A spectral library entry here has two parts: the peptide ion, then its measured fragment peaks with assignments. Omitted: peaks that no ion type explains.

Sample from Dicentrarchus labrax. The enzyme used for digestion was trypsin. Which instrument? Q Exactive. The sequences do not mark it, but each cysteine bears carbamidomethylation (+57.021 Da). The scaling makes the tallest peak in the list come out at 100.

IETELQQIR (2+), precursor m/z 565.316
84.045	16	immonium E-H2O
86.097	100	immonium L/I
101.072	6	immonium Q
102.056	10	immonium E
175.119	12	y1
213.087	4	int ET-H2O
215.139	41	a2
231.098	10	int ET
243.134	23	b2
288.204	4	y2
416.262	6	y3
544.320	13	y4
657.404	17	y5
786.448	13	y6
887.494	25	y7
Assignment confidence: firm, 99%

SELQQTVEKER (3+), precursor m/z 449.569
101.072	16	immonium Q
102.056	12	immonium E
175.120	24	y1
189.088	100	a2
217.083	59	b2
242.151	29	int LQ
257.125	5	int QQ
304.162	10	y2
381.212	4	y6(2+)
432.258	26	y3
436.237	11	y7-H2O(2+)
436.729	15	y7-NH3(2+)
445.242	5	y7(2+)
500.266	30	y8-H2O(2+)
500.760	43	y8-NH3(2+)
509.272	8	y8(2+)
543.290	6	y4-H2O
544.270	4	y4-NH3
561.301	46	y4
565.813	21	y9(2+)
621.330	4	y10-H2O(2+)
660.369	28	y5
761.417	46	y6
871.465	7	y7-H2O
872.452	12	y7-NH3
889.476	43	y7
1000.509	4	y8-NH3
1017.533	4	y8
Assignment confidence: firm, 99%

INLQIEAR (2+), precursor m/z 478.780
84.045	1	immonium E-H2O
86.097	100	immonium L/I
101.071	2	immonium Q
175.119	6	y1
200.139	7	a2
211.108	5	b2-NH3
228.134	21	b2
242.150	3	int LQ
246.156	9	y2
341.219	5	b3
375.198	6	y3
488.283	12	y4
598.329	2	y5-H2O
599.312	3	y5-NH3
616.341	7	y5
729.424	9	y6
843.468	3	y7
Assignment confidence: firm, 99%

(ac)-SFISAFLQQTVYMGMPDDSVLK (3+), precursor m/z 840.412
201.123	6	int IS
219.112	13	int AF
233.165	19	int FI-CO
242.150	10	int LQ
259.108	72	b2-H2O
260.197	10	y2
261.159	13	int FI
277.118	46	b2
328.113	29	int PDD
352.132	7	int YMG
362.207	24	a3
370.209	8	int LQQ
390.203	29	b3
415.146	11	int PDDS
419.228	17	int FISA
446.298	14	y4
459.223	40	b4-H2O
477.235	12	b4
530.260	55	b5-H2O
548.272	20	b5
561.323	21	y5
695.339	21	b6
773.403	100	y7
808.423	8	b7
904.440	14	y8
961.465	70	y9
1092.503	24	y10
1255.571	59	y11
Assignment confidence: firm, 99%

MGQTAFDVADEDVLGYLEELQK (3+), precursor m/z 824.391
185.165	6	int VL-CO
187.071	11	int AD
187.107	6	int DV-CO
193.097	11	int GY-CO
213.160	7	int VL
215.103	8	int DV
215.139	8	int LE-CO
217.082	7	int DE-CO
221.092	6	int GY
225.123	5	int LE-H2O
227.066	6	int DE-H2O
235.107	5	int FD-CO
242.150	8	int LQ
243.134	17	int LE
245.076	15	int DE
249.160	7	int YL-CO
257.161	12	y2-H2O
258.144	19	y2-NH3
259.092	9	int EE
263.102	5	int FD
275.171	16	y2
277.155	7	int YL
286.139	7	int DVA
316.114	5	int ADE
317.128	12	b3
334.176	11	int LGY
360.103	14	int DED
372.175	16	int LEE
388.254	22	y3
401.166	6	int DVAD
418.175	6	b4
431.140	18	int ADED
463.218	6	int GYLE
471.201	5	b5-H2O
489.212	9	b5
517.298	24	y4
618.270	7	b6-H2O
628.327	6	y5-H2O
636.279	8	b6
646.339	36	y5
733.299	7	b7-H2O
751.308	14	b7
759.423	34	y6
832.367	9	b8-H2O
850.378	13	b8
921.411	8	b9
922.488	26	y7
979.509	100	y8
1036.436	5	b10
1092.591	34	y9
1280.511	23	b12
1379.574	6	b13
1380.577	8	b13 isotope
Assignment confidence: firm, 99%

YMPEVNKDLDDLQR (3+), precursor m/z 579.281
136.076	48	immonium Y
158.093	18	y1-NH3
175.119	21	y1
199.108	48	int PE-CO
201.124	19	int EV-CO
209.093	6	int PE-H2O
214.119	4	int VN
227.103	70	int PE
229.118	10	int EV
243.145	11	int NK
267.116	100	a2
286.152	4	y2-NH3
295.112	8	b2
303.178	8	y2
326.172	17	int PEV
416.262	39	y3
440.214	13	int PEVN
457.242	6	int VNKD
481.248	18	y12(3+)
501.765	7	y8(2+)
531.289	42	y4
558.787	11	y9(2+)
568.310	5	int PEVNK
599.808	4	y10-NH3(2+)
608.321	18	y10(2+)
646.316	41	y5
663.836	13	y11-H2O(2+)
672.842	14	y11(2+)
683.338	6	int PEVNKD
712.858	7	y12-NH3(2+)
721.368	43	y12(2+)
759.400	40	y6
874.427	69	y7
1002.524	22	y8
1099.545	6	y9-NH3
1116.564	28	y9
1215.632	15	y10
Assignment confidence: firm, 99%